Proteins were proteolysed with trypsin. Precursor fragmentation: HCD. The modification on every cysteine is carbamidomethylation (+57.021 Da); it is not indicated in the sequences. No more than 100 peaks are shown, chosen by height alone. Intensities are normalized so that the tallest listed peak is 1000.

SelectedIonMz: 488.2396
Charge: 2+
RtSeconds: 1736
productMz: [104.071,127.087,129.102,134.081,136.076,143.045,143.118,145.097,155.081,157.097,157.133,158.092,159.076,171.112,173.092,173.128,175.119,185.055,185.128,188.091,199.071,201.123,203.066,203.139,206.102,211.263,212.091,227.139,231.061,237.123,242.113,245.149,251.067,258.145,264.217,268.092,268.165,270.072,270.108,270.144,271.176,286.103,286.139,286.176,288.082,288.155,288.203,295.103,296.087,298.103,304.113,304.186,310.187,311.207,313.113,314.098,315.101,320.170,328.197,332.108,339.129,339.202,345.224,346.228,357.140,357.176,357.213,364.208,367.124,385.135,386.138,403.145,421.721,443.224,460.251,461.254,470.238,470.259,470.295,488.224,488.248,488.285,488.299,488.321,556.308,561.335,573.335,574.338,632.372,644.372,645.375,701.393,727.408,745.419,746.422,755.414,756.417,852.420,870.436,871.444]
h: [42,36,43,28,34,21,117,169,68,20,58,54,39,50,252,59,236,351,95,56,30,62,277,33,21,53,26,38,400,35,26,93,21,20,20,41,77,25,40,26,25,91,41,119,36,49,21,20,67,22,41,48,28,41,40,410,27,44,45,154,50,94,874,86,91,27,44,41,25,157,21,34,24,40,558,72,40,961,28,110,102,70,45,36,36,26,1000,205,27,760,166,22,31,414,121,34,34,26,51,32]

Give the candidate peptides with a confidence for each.
DDTALN(+0.98)GIR (prob. 0.99)

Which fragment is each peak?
{"143.118": "int(GI-CO)", "145.097": "int(TA-CO)", "155.081": "int(TA-H2O)", "157.133": "int(AL-CO)", "158.092": "y1-NH3", "171.112": "int(GI)", "173.092": "int(TA)", "175.119": "y1", "185.128": "int(AL)", "203.066": "a2", "231.061": "b2", "268.165": "int(TAL-H2O)", "271.176": "y2-NH3", "286.139": "int(LN(+0.98)G)", "286.176": "int(TAL)", "288.203": "y2", "304.113": "a3", "314.098": "b3-H2O", "315.101": "b3-H2O iso1", "328.197": "y3-NH3", "332.108": "b3", "345.224": "y3", "346.228": "y3 iso1", "357.176": "int(ALN(+0.98)G)", "364.208": "y7-H2O(2+)", "385.135": "b4-H2O", "386.138": "b4-H2O iso1", "403.145": "b4", "421.721": "y8-H2O(2+)", "443.224": "y4-NH3", "460.251": "y4", "461.254": "y4 iso1", "556.308": "y5-NH3", "573.335": "y5", "574.338": "y5 iso1", "644.372": "y6", "645.375": "y6 iso1", "727.408": "y7-H2O", "745.419": "y7", "746.422": "y7 iso1"}

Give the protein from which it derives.
Vitelline membrane outer layer protein 1 (VMO1, P41366, Gallus gallus), residues 66 to 74; number of other genes with the same peptide: 4.

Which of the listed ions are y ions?
y1, y2, y3, y4, y5, y6 and y7.

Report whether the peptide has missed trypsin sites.
The peptide contains none.

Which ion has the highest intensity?
You are looking at y5 at m/z 573.335, which corresponds to the last 5 residues (LNGIR), charge 1+.